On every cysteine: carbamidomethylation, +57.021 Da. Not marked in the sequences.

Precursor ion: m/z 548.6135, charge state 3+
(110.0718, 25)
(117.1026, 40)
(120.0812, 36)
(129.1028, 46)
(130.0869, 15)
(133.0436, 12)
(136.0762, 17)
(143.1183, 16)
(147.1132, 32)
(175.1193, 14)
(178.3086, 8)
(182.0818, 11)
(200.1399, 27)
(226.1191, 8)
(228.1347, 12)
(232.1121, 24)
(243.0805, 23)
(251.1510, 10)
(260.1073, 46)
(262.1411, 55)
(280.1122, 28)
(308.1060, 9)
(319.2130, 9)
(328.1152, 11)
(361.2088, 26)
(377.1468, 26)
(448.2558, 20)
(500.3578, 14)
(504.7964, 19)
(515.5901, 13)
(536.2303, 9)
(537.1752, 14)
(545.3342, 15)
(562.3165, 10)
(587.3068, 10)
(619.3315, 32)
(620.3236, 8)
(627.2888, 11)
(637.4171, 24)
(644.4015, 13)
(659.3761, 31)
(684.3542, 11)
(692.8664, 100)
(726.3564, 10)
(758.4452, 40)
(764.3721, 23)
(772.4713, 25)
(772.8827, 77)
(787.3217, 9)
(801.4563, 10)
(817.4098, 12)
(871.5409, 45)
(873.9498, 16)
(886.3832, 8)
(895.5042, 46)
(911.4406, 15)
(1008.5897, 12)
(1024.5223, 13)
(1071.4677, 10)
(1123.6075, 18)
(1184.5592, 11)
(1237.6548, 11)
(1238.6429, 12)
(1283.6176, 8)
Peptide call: VCFNDLHVNALVDK [99%]
Modified residues: only the fixed ones
Molecular formula: C72H114N20O22S
Calculated mass: 1642.8137 Da
Share of listed intensity explained: 65%
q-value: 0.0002
Residues the ladder does not order: A10-L11
Interpreted peaks: y1 +K (147.1132), y2 +D (262.1411), y3 +V (361.2088), y5 +AL (545.3342), y6 +N (659.3761), y7 +V (758.4452), y8 +H (895.5042), y8++ (448.2558), y9 +L (1008.5897), y9++ (504.7964), y10 +D (1123.6075), y10++ (562.3165), y11 +N (1237.6548), y11++ (619.3315), y12++ +F (692.8664), y13++ +C (772.8827), y13+++ (515.5901), b2 +VC (260.1073), b7 (886.3832), b11 (1283.6176), y1-H2O (129.1028), y1-NH3 (130.0869), y12-NH3++ (684.3542), y13-NH3++ (764.3721), a2 (232.1121), int. LH (251.1510), int. CF-CO (280.1122), int. CF (308.1060), int. FND (377.1468), int. CFND (537.1752), imm. H (110.0718), imm. F (120.0812), imm. C(cam) (133.0436)

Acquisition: Protease used: trypsin. Instrument and fragmentation method: Orbitrap Fusion Lumos, HCD.